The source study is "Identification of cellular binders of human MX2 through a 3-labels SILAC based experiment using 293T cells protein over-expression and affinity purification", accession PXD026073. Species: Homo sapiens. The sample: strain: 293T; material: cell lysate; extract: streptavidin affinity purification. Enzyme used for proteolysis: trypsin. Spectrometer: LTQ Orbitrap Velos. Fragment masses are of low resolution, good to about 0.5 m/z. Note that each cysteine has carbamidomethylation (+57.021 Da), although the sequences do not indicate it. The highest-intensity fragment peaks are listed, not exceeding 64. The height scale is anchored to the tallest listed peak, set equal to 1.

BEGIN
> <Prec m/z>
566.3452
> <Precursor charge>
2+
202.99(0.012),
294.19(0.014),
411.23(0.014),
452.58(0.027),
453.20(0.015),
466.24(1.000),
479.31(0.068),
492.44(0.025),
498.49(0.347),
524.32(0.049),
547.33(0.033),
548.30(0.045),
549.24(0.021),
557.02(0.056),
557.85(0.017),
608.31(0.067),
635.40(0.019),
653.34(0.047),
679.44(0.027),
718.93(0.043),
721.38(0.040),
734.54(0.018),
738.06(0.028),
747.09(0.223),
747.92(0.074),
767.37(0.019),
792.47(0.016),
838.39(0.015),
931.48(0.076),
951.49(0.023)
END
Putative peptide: SLPLLEGQIR[Label:13C(6)]
Assignment confidence: 99%
Elemental formula: C44[13C]6H88N14O15; Calculated mass: 1130.6755 Da; Mass error: +0.3 ppm; Intensity explained: 57%; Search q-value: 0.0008; Protein's organism: Homo sapiens; Neutral mass: 1130.676 Da; Stretches of unproven order: S1-L2, P3-L4, G7-Q8
What each peak is: y2 = 294.19, y4 = 479.31, y5 = 608.31, y6 = 721.38, y8 = 931.48, y8^2+ = 466.24, b4 = 411.23, b5 = 524.32, b6 = 653.34, b8 = 838.39, b9 = 951.49